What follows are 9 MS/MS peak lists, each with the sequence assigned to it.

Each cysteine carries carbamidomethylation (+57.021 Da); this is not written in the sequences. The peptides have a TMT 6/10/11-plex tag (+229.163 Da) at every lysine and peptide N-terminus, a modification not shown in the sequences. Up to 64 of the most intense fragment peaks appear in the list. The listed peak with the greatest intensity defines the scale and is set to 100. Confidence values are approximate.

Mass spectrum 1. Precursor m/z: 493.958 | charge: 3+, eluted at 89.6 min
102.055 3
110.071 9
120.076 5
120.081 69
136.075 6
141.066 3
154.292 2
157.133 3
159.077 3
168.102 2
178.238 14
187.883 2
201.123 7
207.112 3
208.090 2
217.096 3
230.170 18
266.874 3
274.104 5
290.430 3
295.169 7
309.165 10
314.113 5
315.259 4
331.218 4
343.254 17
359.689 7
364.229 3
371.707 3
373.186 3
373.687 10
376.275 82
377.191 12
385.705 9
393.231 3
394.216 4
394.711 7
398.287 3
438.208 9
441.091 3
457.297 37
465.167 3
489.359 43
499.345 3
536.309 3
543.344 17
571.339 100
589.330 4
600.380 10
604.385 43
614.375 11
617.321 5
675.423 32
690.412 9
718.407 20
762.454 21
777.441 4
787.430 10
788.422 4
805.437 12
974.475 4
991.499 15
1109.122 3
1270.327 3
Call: INNFSADIK (prob. 0.99)
Calculated mass: 1478.8499 Da; Bonds covered: 8 of 8
Matched peaks: 120.081: F immonium; 141.066: int(SA-H2O); 159.077: int(SA); 230.170: cleaved tag; 274.104: int(SAD); 315.259: a1; 343.254: b1; 376.275: y1; 457.297: b2; 489.359: y2; 543.344: a3; 571.339: b3; 604.385: y3; 675.423: y4; 690.412: a4; 718.407: b4; 762.454: y5; 777.441: a5; 787.430: b5-H2O; 805.437: b5; 974.475: b7-NH3; 991.499: b7

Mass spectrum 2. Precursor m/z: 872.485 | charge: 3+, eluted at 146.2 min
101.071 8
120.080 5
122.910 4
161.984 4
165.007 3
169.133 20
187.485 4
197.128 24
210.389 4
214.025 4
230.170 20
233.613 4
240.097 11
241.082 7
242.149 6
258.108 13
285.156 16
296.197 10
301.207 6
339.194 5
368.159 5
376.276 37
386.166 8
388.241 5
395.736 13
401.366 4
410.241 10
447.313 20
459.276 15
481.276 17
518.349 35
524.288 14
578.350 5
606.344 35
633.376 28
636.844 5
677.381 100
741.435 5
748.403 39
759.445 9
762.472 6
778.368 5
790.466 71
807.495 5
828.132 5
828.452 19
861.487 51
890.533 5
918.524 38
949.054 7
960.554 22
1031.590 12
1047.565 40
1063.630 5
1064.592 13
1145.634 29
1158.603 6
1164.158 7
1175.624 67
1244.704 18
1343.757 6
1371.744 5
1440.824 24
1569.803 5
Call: ASAFALQEQPVVNAVIDDAAK (prob. 0.99)
Calculated mass: 2614.4372 Da; Bonds covered: 19 of 20
Matched peaks: 101.071: Q immonium; 120.080: F immonium; 169.133: int(PV-CO); 197.128: int(PV); 230.170: cleaved tag; 240.097: int(QE-H2O); 242.149: int(LQ); 258.108: int(QE); 285.156: int(VNA); 296.197: int(PVV); 301.207: b1; 368.159: int(QEQ-H2O); 376.276: y1; 386.166: int(QEQ); 388.241: b2; 410.241: int(PVVN); 447.313: y2; 459.276: b3; 481.276: int(PVVNA); 518.349: y3; 578.350: a4; 606.344: b4; 633.376: y4; 677.381: b5; 748.403: y5; 762.472: a6; 790.466: b6; 861.487: y6; 890.533: a7; 918.524: b7; 960.554: y7; 1031.590: y8; 1047.565: b8; 1145.634: y9; 1158.603: b9-NH3; 1175.624: b9; 1244.704: y10; 1343.757: a11; 1371.744: b11; 1440.824: y12

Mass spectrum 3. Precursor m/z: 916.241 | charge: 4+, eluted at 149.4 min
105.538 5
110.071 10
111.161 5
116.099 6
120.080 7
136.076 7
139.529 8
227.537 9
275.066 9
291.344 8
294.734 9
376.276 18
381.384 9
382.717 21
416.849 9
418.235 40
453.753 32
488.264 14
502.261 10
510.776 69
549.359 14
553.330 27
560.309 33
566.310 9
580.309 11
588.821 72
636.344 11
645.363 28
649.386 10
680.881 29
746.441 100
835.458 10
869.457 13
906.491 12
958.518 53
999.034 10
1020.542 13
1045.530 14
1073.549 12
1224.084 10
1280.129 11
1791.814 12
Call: VHSPNAANVGLALVSGYNLFHEAIPDPSWK (prob. 0.99)
Calculated mass: 3660.9458 Da; Bonds covered: 15 of 29
Matched peaks: 110.071: H immonium; 120.080: F immonium; 136.076: Y immonium; 376.276: y1; 382.717: b5++; 418.235: b6++; 453.753: b7++; 502.261: b8-NH3++; 510.776: b8++; 553.330: b3; 560.309: b9++; 580.309: b10-NH3++; 588.821: b10++; 636.344: y9++; 645.363: b11++; 649.386: y3; 680.881: b12++; 746.441: y4; 835.458: b6; 906.491: b7; 958.518: y6; 1020.542: b8; 1045.530: y16++

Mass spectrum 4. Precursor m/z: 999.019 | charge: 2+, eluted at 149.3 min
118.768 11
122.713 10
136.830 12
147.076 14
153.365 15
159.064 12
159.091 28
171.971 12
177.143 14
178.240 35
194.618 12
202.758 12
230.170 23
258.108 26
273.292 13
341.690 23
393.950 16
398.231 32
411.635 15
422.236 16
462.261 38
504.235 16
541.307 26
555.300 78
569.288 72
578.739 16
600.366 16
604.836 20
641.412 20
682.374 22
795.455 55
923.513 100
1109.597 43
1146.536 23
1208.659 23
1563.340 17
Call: SHDILQWVLQADSQQ (prob. 0.99)
Calculated mass: 1996.0217 Da; Bonds covered: 7 of 14
Matched peaks: 147.076: y1; 159.091: W immonium; 230.170: cleaved tag; 258.108: y2-NH3; 555.300: b7++; 569.288: b3; 604.836: b8++; 682.374: b4; 795.455: b5; 923.513: b6; 1109.597: b7; 1208.659: b8

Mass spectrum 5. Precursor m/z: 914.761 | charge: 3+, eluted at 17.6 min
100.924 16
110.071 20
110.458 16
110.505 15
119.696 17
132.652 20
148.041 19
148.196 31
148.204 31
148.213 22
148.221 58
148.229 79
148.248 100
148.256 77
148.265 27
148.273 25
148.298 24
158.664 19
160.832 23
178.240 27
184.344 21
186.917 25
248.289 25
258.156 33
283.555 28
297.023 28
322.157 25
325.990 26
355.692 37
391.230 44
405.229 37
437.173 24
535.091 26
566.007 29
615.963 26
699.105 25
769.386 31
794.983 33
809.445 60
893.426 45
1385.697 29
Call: QSHAGVVQYSHNQM[Oxidation]QEHVDM[Oxidation]R (prob. 0.90)
Calculated mass: 2741.2601 Da; Bonds covered: 5 of 20
Matched peaks: 110.071: H immonium; 258.156: y2-CH4SO; 322.157: y2; 355.692: b5++; 405.229: b6++; 437.173: y3; 769.386: b12++; 809.445: b6; 893.426: precursor-CH4SO+++

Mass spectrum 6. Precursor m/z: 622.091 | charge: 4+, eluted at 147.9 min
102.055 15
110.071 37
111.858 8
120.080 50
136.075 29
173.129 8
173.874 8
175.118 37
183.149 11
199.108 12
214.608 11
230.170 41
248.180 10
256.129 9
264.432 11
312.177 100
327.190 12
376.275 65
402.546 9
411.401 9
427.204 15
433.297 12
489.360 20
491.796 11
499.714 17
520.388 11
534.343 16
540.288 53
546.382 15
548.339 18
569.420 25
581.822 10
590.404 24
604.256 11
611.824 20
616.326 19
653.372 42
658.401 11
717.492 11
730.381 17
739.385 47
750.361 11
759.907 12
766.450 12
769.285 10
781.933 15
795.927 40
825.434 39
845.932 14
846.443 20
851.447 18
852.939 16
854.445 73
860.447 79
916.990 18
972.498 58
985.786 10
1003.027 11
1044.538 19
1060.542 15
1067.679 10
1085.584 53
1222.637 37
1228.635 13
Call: FVEGYFLHPTGLELLLDHR (prob. 0.99)
Calculated mass: 2484.3368 Da; Bonds covered: 12 of 18
Matched peaks: 102.055: E immonium; 110.071: H immonium; 120.080: F immonium; 136.075: Y immonium; 175.118: y1; 199.108: int(PT); 230.170: cleaved tag; 256.129: int(PTG); 312.177: y2; 327.190: y5++; 427.204: y3; 540.288: y4; 611.824: b8++; 653.372: y5; 730.381: b11-H2O++; 739.385: b11++; 766.450: y6; 795.927: b12++; 825.434: b5; 851.447: b13-H2O++; 860.447: b13++; 916.990: b14++; 972.498: b6; 1085.584: b7; 1222.637: b8

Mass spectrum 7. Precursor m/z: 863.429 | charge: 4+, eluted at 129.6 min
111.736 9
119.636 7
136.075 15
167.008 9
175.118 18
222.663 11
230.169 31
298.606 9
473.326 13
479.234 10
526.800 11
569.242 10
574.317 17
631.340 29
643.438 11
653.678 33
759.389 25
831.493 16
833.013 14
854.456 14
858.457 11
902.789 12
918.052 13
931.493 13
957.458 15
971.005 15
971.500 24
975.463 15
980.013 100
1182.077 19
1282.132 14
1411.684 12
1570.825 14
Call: GWTGQESLSDSDPEMWELLQREKDR (prob. 0.90)
Calculated mass: 3449.6927 Da; Bonds covered: 9 of 24
Matched peaks: 175.118: y1; 230.169: cleaved tag; 574.317: b3; 631.340: b4; 653.678: y13+++; 759.389: b5; 858.457: y11-NH3++; 931.493: y12++; 957.458: b7-H2O; 971.005: y13-H2O++; 971.500: y13-NH3++; 975.463: b7; 980.013: y13++; 1182.077: y17++; 1282.132: y19++

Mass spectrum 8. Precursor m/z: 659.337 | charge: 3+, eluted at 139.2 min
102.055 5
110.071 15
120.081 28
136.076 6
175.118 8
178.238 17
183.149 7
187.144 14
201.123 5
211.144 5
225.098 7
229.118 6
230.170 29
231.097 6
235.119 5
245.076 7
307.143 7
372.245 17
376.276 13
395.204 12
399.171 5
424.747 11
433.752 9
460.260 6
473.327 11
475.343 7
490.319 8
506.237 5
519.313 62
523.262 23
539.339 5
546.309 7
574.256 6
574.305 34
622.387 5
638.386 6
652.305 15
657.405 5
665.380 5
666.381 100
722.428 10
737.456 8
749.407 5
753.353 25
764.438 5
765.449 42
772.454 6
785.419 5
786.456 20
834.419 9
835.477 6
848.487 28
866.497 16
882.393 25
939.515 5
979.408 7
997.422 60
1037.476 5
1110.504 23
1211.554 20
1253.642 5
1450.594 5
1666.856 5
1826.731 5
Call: AAFFVTLDETEQGYR (prob. 0.99)
Calculated mass: 1974.9890 Da; Bonds covered: 12 of 14
Matched peaks: 102.055: E immonium; 120.081: F immonium; 136.076: Y immonium; 175.118: y1; 201.123: int(VT); 229.118: int(LD); 230.170: cleaved tag; 231.097: int(ET); 245.076: int(DE); 372.245: b2; 395.204: y3; 506.237: y4-NH3; 519.313: b3; 523.262: y4; 638.386: a4; 652.305: y5; 666.381: b4; 737.456: a5; 753.353: y6; 765.449: b5; 848.487: b6-H2O; 866.497: b6; 882.393: y7; 979.408: y8-H2O; 997.422: y8; 1110.504: y9; 1211.554: y10

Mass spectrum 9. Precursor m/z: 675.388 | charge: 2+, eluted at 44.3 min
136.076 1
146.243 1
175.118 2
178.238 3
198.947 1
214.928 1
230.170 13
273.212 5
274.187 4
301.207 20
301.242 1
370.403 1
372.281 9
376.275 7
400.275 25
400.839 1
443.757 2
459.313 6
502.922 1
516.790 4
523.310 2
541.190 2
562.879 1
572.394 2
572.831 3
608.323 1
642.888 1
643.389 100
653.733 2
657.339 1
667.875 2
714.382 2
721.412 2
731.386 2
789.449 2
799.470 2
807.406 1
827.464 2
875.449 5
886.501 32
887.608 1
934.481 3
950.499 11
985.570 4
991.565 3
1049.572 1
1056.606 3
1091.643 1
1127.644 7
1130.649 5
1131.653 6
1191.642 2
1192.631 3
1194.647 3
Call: AVPGCLM[Oxidation]K (prob. 0.99)
Calculated mass: 1348.7613 Da; Bonds covered: 5 of 7
Matched peaks: 230.170: cleaved tag; 273.212: a1; 301.207: b1; 372.281: a2; 376.275: y1; 400.275: b2; 459.313: y2-CH4SO; 523.310: y2; 572.394: y3-CH4SO; 643.389: precursor-CH4SO++; 714.382: b5; 789.449: y5-CH4SO; 799.470: a6; 827.464: b6; 886.501: y6-CH4SO; 950.499: y6; 985.570: y7-CH4SO; 1049.572: y7

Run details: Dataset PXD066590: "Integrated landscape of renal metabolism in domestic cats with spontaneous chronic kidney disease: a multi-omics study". Sample: Felis catus. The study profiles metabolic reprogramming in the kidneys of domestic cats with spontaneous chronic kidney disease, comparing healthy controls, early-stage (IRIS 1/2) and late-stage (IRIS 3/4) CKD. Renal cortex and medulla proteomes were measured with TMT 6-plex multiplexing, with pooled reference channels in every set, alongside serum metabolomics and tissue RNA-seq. Sample conditions: material: kidney medulla. Protease used: trypsin. Instrument of acquisition: Orbitrap Fusion Lumos.